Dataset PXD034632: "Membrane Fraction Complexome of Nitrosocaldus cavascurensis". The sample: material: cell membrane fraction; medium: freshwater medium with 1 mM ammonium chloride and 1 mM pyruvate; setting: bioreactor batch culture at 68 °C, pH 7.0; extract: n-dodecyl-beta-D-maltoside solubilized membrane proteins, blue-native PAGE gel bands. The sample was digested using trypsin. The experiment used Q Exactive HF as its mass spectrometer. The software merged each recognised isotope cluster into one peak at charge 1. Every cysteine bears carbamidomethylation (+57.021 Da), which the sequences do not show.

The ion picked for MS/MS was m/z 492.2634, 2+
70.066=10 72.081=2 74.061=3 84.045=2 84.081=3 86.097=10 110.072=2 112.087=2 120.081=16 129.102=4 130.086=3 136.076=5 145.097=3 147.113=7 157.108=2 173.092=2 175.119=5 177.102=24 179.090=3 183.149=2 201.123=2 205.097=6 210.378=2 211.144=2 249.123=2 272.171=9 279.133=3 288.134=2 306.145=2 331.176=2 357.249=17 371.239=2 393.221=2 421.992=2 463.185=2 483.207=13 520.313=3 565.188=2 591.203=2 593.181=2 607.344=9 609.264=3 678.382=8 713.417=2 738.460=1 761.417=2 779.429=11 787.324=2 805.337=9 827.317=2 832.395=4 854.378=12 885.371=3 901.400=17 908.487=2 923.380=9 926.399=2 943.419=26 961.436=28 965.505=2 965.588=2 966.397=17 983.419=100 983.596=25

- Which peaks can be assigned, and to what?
  177.102: a2 | 357.249: y3 | 120.081: imm. F | 779.429: y7 | 86.097: imm. L/I | 70.066: imm. P | 607.344: y5 | 678.382: y6 | 147.113: y1 | 205.097: b2 | 136.076: imm. Y | 129.102: y1-H2O | 84.081: imm. K-NH3 | 520.313: y4 | 130.086: y1-NH3 | 609.264: b6-H2O | 74.061: imm. T | 288.134: b3-H2O | 761.417: y7-H2O | 306.145: b3 | 908.487: y8-H2O

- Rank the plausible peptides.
  GFTASYPIK, probability 99%

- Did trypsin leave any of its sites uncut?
  Missed sites: 0.

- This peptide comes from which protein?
  Protein translocase subunit SecY (secY, A0A2K5AP63), residues 268 to 276.